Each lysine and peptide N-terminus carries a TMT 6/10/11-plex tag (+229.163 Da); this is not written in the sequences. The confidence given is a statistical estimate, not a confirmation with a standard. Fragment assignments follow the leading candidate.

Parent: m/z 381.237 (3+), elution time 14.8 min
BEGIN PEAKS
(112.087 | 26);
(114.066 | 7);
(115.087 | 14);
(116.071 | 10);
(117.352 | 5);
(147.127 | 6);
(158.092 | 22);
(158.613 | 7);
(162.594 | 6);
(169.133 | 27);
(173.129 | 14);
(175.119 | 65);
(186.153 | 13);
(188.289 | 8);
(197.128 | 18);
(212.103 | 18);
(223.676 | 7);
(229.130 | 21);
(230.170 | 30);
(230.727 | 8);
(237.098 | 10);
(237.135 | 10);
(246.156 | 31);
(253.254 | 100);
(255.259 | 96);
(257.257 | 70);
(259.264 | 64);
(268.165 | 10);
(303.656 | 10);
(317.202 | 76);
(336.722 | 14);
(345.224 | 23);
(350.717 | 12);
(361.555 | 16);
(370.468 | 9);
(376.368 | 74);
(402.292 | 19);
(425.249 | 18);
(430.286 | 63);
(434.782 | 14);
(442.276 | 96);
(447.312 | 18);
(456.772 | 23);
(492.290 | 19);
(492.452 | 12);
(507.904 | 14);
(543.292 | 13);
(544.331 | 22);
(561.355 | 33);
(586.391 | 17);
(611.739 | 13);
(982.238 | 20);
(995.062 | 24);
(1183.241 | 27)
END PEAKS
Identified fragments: 175.119 [y1] | 246.156 [y2] | 345.224 [y3] | 442.276 [y4] | 317.202 [b1] | 430.286 [b2] | 544.331 [b3] | 350.717 [b4++] | 158.092 [y1-NH3] | 229.130 [y2-NH3] | 425.249 [y4-NH3] | 402.292 [a2] | 268.165 [internal PVA] | 112.087 [immonium R-NH3] | 230.170 [cleaved tag]
Candidates: {"SLNRPVAR": 0.99}
Backbone bonds with an ion: 7 of 7; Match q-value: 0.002; From protein: folate gamma-glutamyl hydrolase (KIW84_056597, A0A9D4X0Z7); Residues: 299-306; Observed mass: 1140.689 Da; Order taken from the database: none

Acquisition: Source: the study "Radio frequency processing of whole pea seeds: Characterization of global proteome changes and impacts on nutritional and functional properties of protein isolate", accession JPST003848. Sample origin: Lathyrus oleraceus subsp. oleraceus. Conditions of this sample: material: seed protein isolate. Protein digestion was performed with trypsin. Data acquired on Q Exactive.